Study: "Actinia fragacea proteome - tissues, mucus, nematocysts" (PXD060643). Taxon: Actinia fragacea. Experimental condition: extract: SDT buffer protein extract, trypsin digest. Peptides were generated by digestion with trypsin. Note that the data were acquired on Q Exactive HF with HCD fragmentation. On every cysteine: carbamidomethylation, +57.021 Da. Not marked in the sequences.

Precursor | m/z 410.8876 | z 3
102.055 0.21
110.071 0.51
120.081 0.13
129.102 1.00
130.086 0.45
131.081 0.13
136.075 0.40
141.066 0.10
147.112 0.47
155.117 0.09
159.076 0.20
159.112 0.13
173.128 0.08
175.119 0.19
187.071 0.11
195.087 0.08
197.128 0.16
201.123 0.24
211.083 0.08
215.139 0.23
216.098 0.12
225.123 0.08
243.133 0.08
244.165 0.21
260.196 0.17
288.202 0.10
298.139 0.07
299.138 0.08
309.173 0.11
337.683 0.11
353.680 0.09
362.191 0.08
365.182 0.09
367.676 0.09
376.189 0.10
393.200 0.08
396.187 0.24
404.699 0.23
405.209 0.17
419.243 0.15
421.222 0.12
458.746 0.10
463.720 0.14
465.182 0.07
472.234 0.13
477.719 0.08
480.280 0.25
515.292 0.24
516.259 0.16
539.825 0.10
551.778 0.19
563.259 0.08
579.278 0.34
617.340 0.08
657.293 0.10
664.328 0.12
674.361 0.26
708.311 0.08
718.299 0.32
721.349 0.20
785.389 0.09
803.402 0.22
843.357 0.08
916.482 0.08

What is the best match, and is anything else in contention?
* KADLEGHGYLK 0.99

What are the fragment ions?
102.055,imm. E
110.071,imm. H
129.102,y1-18
130.086,y1-17
136.075,imm. Y
147.112,y1
159.076,int(AD-28)
187.071,int(AD)
195.087,int(GH)
215.139,int(LE-28)
225.123,int(LE-18)
243.133,int(LE)
260.196,y2
298.139,b3-17
309.173,y5^2
337.683,y6^2
367.676,b7-17^2
376.189,b7^2
393.200,y7-18^2
396.187,b8-17^2
404.699,b8^2
405.209,parent-17^3
458.746,y8^2
477.719,b9-17^2
480.280,y4
516.259,y9^2
551.778,y10^2
617.340,y5
674.361,y6
785.389,y7-18
803.402,y7
916.482,y8

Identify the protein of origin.
Uncharacterized protein LOC116292849 (LOC116292849, A0A6P8HTP1, Actinia tenebrosa), residues 48 to 58.

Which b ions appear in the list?
b7 and b8.

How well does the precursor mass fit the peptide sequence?
The m/z calculates to 410.8874, so the error is +0.4 ppm.